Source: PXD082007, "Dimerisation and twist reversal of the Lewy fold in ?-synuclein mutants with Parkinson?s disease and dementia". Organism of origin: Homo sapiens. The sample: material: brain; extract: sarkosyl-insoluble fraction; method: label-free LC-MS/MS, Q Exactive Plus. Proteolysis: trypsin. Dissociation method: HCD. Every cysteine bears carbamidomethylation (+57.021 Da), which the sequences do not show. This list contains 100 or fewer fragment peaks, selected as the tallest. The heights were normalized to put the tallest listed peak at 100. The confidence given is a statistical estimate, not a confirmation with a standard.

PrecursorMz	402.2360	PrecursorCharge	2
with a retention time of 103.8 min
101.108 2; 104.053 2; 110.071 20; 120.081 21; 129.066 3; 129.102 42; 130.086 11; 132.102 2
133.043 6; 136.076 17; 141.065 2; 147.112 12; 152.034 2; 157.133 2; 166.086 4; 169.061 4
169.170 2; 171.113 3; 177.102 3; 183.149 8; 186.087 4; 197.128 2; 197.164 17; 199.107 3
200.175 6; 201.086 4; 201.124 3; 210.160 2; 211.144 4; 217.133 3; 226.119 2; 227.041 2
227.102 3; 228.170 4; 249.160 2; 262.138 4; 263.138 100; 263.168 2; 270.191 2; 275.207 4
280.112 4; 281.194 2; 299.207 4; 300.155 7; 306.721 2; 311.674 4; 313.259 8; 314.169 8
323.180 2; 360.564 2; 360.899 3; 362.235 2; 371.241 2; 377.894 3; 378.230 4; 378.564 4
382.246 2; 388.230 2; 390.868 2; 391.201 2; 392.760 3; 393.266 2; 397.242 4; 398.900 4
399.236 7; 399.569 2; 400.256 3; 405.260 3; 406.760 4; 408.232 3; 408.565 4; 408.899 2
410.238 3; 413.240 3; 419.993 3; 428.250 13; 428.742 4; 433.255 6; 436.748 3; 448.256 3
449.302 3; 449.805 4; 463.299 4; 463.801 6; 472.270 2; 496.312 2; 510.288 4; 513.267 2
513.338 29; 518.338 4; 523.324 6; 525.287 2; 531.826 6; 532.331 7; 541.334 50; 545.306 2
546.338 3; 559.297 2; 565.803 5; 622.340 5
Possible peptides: {"KVAEIPF": 0.95}
PTMs: none
Precursor mass error: -1.8 ppm
Precursor neutral mass: 802.457 Da
Labelled peaks:
166.09,y1
263.14,y2
228.17,b2
299.21,b3
428.25,b4
541.33,b5
210.16,b2-H2O
211.14,b2-NH3
281.19,b3-H2O
410.24,b4-H2O
523.32,b5-H2O
101.11,a1
200.18,a2
400.26,a4
513.34,a5
300.16,int(VAE)
314.17,int(AEI)
413.24,int(VAEI)
120.08,F immonium